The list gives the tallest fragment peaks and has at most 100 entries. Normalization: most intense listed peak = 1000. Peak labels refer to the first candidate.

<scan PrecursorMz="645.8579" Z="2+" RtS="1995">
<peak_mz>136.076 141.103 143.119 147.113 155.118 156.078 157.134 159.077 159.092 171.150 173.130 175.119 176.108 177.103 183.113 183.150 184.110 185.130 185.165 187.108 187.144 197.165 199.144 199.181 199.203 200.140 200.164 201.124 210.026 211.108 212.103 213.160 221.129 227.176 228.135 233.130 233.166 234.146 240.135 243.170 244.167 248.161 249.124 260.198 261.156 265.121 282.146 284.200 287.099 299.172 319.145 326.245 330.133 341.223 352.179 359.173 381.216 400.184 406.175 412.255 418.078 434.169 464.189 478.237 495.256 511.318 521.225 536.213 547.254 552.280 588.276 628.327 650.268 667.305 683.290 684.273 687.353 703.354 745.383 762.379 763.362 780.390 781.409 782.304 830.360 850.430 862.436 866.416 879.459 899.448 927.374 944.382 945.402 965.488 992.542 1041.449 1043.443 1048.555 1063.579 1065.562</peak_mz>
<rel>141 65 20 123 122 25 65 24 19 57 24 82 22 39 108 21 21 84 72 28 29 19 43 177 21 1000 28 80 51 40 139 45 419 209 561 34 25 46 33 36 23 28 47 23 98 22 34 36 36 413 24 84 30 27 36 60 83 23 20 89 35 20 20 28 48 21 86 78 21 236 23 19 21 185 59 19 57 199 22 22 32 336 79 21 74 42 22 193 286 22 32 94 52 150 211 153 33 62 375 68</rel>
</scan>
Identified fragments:
m/z 147.113: y1 +K
m/z 234.146: y2 +S
m/z 381.216: y3 +F
m/z 495.256: y4 +N
m/z 552.280: y5 +G
m/z 667.305: y6 +D
m/z 780.390: y7 +I
m/z 879.459: y8 +V
m/z 992.542: y9 +L
m/z 1063.579: y10 +A
m/z 228.135: b2 +NI
m/z 299.172: b3 +A
m/z 412.255: b4 +L
m/z 762.379: y7-H2O
m/z 763.362: y7-NH3
m/z 862.436: y8-NH3
m/z 211.108: b2-NH3
m/z 282.146: b3-NH3
m/z 200.140: a2
m/z 157.134: internal IA-CO
m/z 185.130: internal IA
m/z 185.165: internal LV-CO
m/z 213.160: internal LV
m/z 287.099: internal DGN
m/z 326.245: internal LVI
m/z 400.184: internal IDGN
m/z 406.175: internal GNFS
m/z 434.169: internal DGNF
Candidate: NIALVIDGNFSK [0.99]
Chemical formula: C58H95N15O18
Theoretical neutral mass: 1289.6980 Da
Mass error: +2.6 ppm
Bond coverage: 10 of 11
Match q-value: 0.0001
Residues whose order the peaks leave open: N1-I2

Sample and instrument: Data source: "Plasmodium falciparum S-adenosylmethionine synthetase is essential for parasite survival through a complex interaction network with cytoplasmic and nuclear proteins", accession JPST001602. Experimental condition: organism: Plasmodium falciparum; strain: NF54; extract: streptavidin pull-down of biotinylated proteins; method: nanoLC-MS/MS Orbitrap Exploris 480 DDA positive mode. The digesting enzyme was trypsin. Fragmentation was carried out by HCD.